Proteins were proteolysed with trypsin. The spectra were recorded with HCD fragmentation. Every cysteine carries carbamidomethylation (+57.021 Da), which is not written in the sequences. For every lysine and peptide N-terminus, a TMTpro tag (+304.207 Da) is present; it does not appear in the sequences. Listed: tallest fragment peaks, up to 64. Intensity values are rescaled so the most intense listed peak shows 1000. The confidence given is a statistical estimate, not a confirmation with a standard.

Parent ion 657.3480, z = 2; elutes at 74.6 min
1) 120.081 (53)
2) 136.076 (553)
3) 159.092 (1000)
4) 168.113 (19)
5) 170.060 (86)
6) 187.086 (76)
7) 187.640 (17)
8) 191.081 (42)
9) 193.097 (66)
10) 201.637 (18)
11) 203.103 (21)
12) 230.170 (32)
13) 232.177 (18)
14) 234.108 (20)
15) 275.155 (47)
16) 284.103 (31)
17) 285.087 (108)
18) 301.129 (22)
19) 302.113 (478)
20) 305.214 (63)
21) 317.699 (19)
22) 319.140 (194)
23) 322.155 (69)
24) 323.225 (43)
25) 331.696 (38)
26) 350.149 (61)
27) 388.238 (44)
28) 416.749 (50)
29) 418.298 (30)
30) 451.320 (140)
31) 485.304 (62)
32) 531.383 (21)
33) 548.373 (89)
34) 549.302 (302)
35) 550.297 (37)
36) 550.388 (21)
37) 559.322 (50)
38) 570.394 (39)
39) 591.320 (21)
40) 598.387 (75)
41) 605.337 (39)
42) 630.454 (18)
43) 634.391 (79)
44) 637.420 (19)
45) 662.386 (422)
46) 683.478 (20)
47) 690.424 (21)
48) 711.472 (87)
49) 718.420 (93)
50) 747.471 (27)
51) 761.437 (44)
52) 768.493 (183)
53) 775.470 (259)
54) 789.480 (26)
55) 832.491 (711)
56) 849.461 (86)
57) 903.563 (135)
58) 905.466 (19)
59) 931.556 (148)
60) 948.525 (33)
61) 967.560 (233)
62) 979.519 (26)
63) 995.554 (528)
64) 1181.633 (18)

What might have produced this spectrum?
PM[Oxidation]ILGYWN (0.85) or P[Oxidation]MILGYWN (0.15)
Same sequence; the site is what is uncertain.

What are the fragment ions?
Imm-Y = 136.076 | Imm-W = 159.092 | y2-H2O = 301.129 | y2-NH3 = 302.113 | whole tag = 305.214 | y2 = 319.140 | internal YW-CO = 322.155 | internal YW = 350.149 | b2-CH4SO = 485.304 | b2 = 549.302 | b3-CH4SO = 598.387 | a3 = 634.391 | b3 = 662.386 | b4-CH4SO = 711.472 | a4 = 747.471 | b5-CH4SO = 768.493 | b4 = 775.470 | b5 = 832.491 | b6-CH4SO = 931.556 | a6 = 967.560 | b6 = 995.554 | b7 = 1181.633

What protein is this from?
Glutathione S-transferase Mu 1 (Gstm1, P10649), residues 2 to 9.

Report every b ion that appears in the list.
b2, b3, b4, b5, b6 and b7.

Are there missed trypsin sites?
Missed cleavages: none.